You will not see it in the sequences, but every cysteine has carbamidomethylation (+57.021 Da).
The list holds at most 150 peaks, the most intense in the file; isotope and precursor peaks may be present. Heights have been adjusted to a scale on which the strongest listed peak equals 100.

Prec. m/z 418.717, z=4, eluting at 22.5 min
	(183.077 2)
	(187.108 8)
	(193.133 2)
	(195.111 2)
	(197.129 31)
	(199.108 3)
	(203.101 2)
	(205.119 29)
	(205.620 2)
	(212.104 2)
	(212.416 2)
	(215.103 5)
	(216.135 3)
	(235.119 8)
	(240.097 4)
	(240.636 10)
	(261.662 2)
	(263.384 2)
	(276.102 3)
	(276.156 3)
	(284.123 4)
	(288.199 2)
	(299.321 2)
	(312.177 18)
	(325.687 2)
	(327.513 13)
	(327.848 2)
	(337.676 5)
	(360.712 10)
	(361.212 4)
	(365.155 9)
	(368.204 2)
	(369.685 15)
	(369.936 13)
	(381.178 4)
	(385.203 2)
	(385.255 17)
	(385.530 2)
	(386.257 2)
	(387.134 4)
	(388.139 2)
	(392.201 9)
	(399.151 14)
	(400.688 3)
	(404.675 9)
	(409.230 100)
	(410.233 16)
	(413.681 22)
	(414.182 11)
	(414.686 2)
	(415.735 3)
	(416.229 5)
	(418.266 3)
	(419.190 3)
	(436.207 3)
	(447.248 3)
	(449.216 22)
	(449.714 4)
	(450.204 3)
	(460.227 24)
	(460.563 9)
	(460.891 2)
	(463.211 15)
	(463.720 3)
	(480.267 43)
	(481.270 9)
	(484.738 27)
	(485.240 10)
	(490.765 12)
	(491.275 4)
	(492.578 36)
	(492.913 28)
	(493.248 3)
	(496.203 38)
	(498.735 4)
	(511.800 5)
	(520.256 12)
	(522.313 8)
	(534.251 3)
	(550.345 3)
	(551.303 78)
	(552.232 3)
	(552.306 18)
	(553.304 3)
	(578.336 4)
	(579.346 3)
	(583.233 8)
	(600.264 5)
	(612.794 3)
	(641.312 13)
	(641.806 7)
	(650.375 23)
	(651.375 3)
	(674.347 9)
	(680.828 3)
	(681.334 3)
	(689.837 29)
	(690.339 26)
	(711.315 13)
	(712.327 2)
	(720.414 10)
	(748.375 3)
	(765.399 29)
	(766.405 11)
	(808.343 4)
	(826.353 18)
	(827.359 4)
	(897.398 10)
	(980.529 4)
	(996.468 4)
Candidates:
* PVPPGEDSKDVAAPHR [0.99]
Molecular formula: C72H114N22O24 | Calculated monoisotopic mass: 1670.8376 Da | Explained intensity: 67% | From protein: Interleukin-6 (IL6, P05231) | Position in protein: 29-44 | Neutral mass: 1670.839 Da | Order not fixed by the main ion series: P1-V2, E6-D7, H15-R16
Labelled peaks: 409.230 is y3; 551.303 is y5; 480.267 is y4; 496.203 is internal-PPGED; 492.578 is y14³⁺; 197.129 is b2; 689.837 is y13²⁺; 765.399 is y7; 205.119 is y3²⁺; 492.913 is y14³⁺ 13C; 690.339 is y13²⁺ 13C; 460.227 is y13³⁺; 650.375 is y6; 552.306 is y5 13C; 312.177 is y2; 410.233 is y3 13C; 369.685 is y14⁴⁺; 399.151 is internal-PGED; 327.513 is y9³⁺; 641.312 is y12²⁺; 369.936 is y14⁴⁺ 13C; 490.765 is y9²⁺; 766.405 is y7 13C; 240.636 is y4²⁺; 392.201 is y3-NH3; 481.270 is y4 13C; 460.563 is y13³⁺ 13C; 187.108 is internal-DV-CO; 235.119 is internal-PH; 583.233 is internal-PPGEDS; 215.103 is internal-DV; 381.178 is internal-PPGE; 284.123 is internal-PGE; 980.529 is y9; 651.375 is y6 13C; 493.248 is y14³⁺ 13C2; 447.248 is y8²⁺; 612.794 is y11²⁺; 216.135 is internal-SK; 553.304 is y5 13C2; 748.375 is y7-NH3; 276.156 is y5²⁺; 325.687 is y6²⁺; 327.848 is y9³⁺ 13C; 195.111 is internal-PP; 205.620 is y3²⁺ 13C

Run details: The sample was sourced from Homo sapiens. Sample conditions: material: exosomes (extracellular vesicles) from AML blasts; clinical group: acute myeloid leukemia; method: LC-MS/MS, Q Exactive. Fragmentation = HCD.